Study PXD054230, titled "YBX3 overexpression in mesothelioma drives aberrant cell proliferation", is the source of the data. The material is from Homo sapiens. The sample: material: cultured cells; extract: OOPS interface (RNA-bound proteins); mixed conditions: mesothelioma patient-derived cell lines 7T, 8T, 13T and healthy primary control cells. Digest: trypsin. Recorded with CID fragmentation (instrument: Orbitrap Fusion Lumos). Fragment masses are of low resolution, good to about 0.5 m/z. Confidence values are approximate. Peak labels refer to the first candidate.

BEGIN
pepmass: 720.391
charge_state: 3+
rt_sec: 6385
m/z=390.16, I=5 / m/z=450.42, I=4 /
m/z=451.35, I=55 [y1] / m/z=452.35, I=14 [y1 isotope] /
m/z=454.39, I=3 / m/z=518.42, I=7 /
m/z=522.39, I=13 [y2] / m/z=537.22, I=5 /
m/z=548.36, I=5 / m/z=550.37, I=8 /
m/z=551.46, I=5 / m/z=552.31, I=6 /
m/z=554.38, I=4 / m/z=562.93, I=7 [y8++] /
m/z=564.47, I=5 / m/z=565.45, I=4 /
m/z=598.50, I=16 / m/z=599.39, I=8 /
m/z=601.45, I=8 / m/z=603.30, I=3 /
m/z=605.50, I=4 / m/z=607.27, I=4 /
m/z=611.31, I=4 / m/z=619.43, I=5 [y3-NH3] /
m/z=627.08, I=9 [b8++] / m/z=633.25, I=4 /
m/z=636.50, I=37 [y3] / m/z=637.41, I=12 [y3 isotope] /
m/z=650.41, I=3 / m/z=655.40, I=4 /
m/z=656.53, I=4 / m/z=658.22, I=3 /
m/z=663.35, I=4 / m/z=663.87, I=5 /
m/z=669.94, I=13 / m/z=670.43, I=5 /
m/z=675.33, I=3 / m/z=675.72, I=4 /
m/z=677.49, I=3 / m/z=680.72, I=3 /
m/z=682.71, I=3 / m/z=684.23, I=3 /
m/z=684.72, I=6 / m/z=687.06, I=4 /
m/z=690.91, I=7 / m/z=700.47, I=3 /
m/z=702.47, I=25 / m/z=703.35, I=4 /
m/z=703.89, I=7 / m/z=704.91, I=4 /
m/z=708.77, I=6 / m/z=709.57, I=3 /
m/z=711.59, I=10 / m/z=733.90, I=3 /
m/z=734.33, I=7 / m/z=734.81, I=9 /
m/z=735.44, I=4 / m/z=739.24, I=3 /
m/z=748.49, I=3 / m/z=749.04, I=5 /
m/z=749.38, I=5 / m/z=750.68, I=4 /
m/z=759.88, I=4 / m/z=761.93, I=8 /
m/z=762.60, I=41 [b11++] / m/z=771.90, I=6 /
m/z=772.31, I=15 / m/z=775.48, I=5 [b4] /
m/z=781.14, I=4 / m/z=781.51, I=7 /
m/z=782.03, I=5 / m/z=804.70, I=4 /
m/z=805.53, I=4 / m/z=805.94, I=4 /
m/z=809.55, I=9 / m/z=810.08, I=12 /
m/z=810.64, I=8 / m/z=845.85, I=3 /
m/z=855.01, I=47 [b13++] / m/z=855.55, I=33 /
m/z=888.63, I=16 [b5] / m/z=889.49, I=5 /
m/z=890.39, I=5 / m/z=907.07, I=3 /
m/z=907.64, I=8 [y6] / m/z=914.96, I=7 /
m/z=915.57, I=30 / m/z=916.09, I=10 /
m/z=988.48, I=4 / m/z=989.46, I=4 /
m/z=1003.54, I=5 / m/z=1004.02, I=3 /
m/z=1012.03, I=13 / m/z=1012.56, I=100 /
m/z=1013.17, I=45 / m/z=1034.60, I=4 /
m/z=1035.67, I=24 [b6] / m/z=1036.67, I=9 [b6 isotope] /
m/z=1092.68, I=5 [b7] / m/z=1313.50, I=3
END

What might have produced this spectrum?
* (+304.21)-IVEELFGC(+57.02)GDVNAK(+304.21), probability 99%

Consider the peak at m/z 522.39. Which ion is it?
You are looking at y2 at m/z 522.39, which corresponds to the last 2 residues (AK), charge 1+.

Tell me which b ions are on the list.
b4, b5, b6, b7, b8, b11 and b13.

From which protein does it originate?
KN motif and ankyrin repeat domain-containing protein 1 (KANK1, Q14678), residues 1216 to 1229.

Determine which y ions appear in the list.
y1, y2, y3, y6 and y8.